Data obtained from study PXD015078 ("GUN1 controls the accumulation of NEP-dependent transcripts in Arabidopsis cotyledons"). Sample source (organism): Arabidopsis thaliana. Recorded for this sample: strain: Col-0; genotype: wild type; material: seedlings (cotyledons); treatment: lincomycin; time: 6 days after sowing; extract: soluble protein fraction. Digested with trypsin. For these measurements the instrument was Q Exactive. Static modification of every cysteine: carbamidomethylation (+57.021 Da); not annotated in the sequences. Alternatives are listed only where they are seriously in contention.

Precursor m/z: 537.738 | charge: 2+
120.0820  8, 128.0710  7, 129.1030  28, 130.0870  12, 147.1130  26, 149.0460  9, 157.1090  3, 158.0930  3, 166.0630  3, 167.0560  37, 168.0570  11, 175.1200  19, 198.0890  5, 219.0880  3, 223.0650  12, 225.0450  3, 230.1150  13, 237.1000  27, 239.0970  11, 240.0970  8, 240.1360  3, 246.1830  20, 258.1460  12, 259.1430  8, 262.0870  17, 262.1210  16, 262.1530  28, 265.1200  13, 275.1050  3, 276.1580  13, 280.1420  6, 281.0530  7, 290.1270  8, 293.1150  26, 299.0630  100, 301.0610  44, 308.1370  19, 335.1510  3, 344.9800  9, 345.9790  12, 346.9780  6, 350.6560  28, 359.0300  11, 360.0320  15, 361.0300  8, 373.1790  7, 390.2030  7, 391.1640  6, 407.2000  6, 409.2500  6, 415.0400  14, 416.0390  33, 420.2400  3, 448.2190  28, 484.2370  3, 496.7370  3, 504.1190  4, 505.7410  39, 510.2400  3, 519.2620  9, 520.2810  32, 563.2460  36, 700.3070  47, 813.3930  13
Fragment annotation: 175.12 -> y1 +R, 262.15 -> y2 +S, 448.22 -> y4 +GE, 563.25 -> y5 +D, 700.31 -> y6 +H, 350.66 -> y6++, 813.39 -> y7 +I, 407.20 -> y7++, 262.09 -> b3 +GGM[Oxidation], 157.11 -> y1-H2O, 158.09 -> y1-NH3, 198.09 -> b3-CH4SO, 505.74 -> parent-CH4SO++
Assignment: GGM[Oxidation]IHDGESR
Confidence: 99%
Lower-ranked matches: n/a
PTMs: oxidation on M3; Monoisotopic mass: 1073.4560 Da; Backbone bonds with an ion: 6 of 9